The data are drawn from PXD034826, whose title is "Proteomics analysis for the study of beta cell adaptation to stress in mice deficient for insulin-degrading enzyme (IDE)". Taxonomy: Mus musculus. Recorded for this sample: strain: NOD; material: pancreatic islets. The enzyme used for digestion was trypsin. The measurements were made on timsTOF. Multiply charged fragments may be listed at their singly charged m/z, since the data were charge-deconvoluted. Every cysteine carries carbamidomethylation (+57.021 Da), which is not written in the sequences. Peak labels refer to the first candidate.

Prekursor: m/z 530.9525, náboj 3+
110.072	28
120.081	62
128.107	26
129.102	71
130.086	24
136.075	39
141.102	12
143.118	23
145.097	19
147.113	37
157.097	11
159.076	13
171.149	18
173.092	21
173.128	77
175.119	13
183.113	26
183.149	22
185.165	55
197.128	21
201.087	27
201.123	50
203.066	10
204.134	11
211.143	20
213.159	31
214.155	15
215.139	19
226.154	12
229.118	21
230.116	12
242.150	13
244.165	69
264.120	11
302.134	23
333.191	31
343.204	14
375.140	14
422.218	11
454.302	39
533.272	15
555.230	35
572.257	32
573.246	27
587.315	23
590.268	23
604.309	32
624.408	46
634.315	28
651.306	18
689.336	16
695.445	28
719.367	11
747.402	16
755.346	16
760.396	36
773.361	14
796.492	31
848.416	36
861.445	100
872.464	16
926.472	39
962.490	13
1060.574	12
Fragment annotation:
y1	147.113
y2	204.134
y7	689.336
y8	760.396
b12++	587.315
y1-H2O	129.102
y1-NH3	130.086
imm. Y	136.075
Proposed sequence: GAGIKQIYAGDVDVGK, 90%
Mods: none; Formula: C70H115N19O23; Explained intensity: 15%; Protein: Cytidine and dCMP deaminase domain-containing protein 1 (Cdadc1, Q8BMD5); Species: Mus musculus; Observed mass: 1589.836 Da; Order taken from the database: G1-Y8, G10-V12, D13-V14